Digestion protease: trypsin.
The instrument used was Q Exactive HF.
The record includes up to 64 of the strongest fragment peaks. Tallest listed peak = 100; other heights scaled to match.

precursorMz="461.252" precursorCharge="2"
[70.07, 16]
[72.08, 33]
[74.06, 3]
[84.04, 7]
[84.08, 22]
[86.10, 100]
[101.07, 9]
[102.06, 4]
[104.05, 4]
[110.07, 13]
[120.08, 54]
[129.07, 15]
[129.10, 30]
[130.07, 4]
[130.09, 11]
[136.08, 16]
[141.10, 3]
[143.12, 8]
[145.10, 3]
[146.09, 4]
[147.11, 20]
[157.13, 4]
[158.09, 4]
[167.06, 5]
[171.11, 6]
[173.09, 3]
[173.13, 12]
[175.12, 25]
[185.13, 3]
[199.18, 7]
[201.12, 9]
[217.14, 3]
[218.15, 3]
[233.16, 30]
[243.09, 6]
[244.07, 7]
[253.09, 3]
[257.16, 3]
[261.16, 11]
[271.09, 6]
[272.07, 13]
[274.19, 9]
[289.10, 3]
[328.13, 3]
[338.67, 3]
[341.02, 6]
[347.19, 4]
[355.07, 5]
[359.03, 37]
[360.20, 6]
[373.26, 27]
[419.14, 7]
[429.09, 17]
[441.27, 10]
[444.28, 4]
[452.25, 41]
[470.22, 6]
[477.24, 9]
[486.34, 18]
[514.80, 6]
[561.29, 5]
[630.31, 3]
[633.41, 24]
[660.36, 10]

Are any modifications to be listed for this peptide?
Yes, as follows: carbamidomethylation on C2.

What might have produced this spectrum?
QC(+57.02)FIVVR
Certainty: 99%

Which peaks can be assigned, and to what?
86.10 imm L/I, 120.08 imm F, 452.25 prec-H2O^2, 72.08 imm V, 233.16 int(FI-CO), 373.26 y3, 175.12 y1, 633.41 y5, 486.34 y4, 272.07 b2-NH3, 261.16 int(FI), 274.19 y2, 101.07 a1, 419.14 b3-NH3, 84.04 imm Q-NH3, 271.09 b2-H2O, 158.09 y1-NH3, 289.10 b2, 257.16 y2-NH3, 630.31 b5-H2O

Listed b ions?
b2.